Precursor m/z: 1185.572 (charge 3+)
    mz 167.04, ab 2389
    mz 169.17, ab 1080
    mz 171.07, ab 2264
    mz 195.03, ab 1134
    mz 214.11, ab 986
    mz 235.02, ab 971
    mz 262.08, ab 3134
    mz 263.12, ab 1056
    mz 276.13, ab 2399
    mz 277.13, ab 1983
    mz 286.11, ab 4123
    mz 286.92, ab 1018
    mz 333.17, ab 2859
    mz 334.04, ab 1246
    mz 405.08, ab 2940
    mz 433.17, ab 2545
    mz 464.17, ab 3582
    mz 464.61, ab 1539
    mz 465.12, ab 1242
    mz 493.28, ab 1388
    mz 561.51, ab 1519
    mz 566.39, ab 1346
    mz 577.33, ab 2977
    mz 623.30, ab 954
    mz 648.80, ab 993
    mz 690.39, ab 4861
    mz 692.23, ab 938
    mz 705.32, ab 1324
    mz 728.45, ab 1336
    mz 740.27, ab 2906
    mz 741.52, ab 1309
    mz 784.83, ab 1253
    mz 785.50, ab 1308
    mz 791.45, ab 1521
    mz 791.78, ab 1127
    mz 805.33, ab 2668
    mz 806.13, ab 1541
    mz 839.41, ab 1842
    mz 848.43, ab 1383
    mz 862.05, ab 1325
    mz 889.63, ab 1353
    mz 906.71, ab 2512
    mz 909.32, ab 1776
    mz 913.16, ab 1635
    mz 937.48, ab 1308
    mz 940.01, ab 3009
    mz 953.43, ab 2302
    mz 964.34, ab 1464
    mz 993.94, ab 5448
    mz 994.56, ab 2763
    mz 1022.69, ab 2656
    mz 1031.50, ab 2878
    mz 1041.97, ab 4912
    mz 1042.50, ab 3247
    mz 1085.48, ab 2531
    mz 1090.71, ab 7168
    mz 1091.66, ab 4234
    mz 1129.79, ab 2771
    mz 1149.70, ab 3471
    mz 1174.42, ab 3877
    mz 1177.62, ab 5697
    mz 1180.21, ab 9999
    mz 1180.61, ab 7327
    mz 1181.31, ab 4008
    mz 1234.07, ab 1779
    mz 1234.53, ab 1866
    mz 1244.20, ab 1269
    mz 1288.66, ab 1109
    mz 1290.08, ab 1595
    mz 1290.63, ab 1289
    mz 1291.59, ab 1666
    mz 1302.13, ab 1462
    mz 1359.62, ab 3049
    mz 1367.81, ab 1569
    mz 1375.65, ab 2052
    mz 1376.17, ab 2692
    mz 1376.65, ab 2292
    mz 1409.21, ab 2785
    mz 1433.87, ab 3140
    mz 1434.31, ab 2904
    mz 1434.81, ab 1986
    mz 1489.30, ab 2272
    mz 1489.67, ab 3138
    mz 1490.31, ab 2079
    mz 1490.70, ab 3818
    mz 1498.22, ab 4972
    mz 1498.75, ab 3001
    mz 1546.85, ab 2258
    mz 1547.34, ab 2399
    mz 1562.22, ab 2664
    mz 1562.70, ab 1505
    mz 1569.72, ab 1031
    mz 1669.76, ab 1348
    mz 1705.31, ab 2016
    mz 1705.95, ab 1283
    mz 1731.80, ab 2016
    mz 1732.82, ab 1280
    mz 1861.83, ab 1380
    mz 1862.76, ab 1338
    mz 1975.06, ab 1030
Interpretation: GIDFKEDGNILGH[Carbamidomethyl]KLEYNYNSHNVYIMADK
Confidence in the match: outside chance, 35%
Competing matches: GIDFKEDGNILGHK[Carbamidomethyl]LEYNYNSHNVYIMADK (outside chance, 30%)
The fragments leave the site open.
Neutral mass: 3553.694 Da
Peak annotations for the first candidate:
y2	262.08
y3	333.17
y4	464.17
y5	577.33
y6	740.27
y7	839.41
y8	953.43
y10	1177.62
y11	1291.59
y13^2	784.83
y14	1731.80
y20^2	1234.07
y21^2	1290.08
y23^2	1376.17
y26^2	1562.22
b2	171.07
b3	286.11
b4	433.17
b6	690.39
b7	805.33
b14^2	791.45
b15^2	848.43
b17^2	993.94
b25^2	1489.67
b26^3	1031.50
b20-H2O^2	1180.61
b18-H2O^2 or y26^3	1041.97
y9 or y27^3	1090.71
y14 iso1	1732.82

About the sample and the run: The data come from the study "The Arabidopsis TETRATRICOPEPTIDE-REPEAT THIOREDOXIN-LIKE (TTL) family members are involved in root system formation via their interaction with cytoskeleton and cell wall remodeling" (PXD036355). In terms of species, the sample is from Arabidopsis thaliana. Experimental condition: material: seedlings (2-week-old); extract: anti-GFP immunoprecipitate. Proteins were digested with trypsin. Tandem mass spectra were obtained on Orbitrap Fusion. The fragment scans are low resolution (about ±0.5 m/z).